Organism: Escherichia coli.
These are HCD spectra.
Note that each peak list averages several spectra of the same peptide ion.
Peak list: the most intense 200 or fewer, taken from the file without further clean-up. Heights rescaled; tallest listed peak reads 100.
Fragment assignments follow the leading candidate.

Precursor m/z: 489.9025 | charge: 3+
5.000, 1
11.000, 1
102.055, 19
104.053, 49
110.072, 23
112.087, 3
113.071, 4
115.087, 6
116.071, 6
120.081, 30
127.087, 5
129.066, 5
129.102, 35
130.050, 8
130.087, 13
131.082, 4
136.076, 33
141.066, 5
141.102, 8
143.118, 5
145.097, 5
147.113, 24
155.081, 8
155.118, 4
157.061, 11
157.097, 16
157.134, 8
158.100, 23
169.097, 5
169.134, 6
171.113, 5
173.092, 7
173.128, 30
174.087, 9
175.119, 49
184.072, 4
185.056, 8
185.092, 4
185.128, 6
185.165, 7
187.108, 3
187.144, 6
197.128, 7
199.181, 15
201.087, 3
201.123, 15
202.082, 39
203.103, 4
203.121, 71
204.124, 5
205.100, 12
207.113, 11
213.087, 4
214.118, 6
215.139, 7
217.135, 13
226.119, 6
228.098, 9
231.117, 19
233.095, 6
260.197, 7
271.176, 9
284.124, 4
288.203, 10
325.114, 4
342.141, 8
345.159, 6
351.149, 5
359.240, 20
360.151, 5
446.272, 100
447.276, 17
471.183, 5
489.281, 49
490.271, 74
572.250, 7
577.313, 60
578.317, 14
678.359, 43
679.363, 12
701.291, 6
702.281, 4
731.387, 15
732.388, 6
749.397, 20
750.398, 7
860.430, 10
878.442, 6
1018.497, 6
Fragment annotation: 175.12 -> y(1), 288.20 -> y(2), 359.24 -> y(3), 446.27 -> y(4), 577.31 -> y(5), 678.36 -> y(6), 749.40 -> y(7), 878.44 -> y(8), 231.12 -> b(2), 345.16 -> b(3), 271.18 -> y(2)-NH3, 731.39 -> y(7)-H2O, 860.43 -> y(8)-H2O, 1018.50 -> y(10)-H2O, 572.25 -> b(6)-H2O, 701.29 -> b(7)-H2O, 702.28 -> b(7)-NH3, 203.12 -> a(2), 145.10 -> int(AT-CO), 155.08 -> int(AT-H2O), 157.13 -> int(AI-CO), 173.09 -> int(AT), 174.09 -> int(NS-CO), 184.07 -> int(NS-H2O), 185.13 -> int(AI), 201.09 -> int(EA), 202.08 -> int(NS), 205.10 -> int(TM-CO), 214.12 -> int(VN), 233.10 -> int(TM), 360.15 -> int(NSGT), 102.06 -> imm(E), 104.05 -> imm(M), 112.09 -> imm(R-NH3), 204.12 -> a(2) iso1, 447.28 -> y(4) iso1, 578.32 -> y(5) iso1, 679.36 -> y(6) iso1, 732.39 -> y(7)-H2O iso1, 750.40 -> y(7) iso1
What it could be:
  MVNSGTEATMSAIR (almost certain, 99%)
Intensity explained: 55%
Bonds covered: 10 of 13
Protein match: Glutamate-1-semialdehyde 2,1-aminomutase (hemL, P23893)
Organism: Escherichia coli
Residues whose order the peaks leave open: M1-V2, S4-T6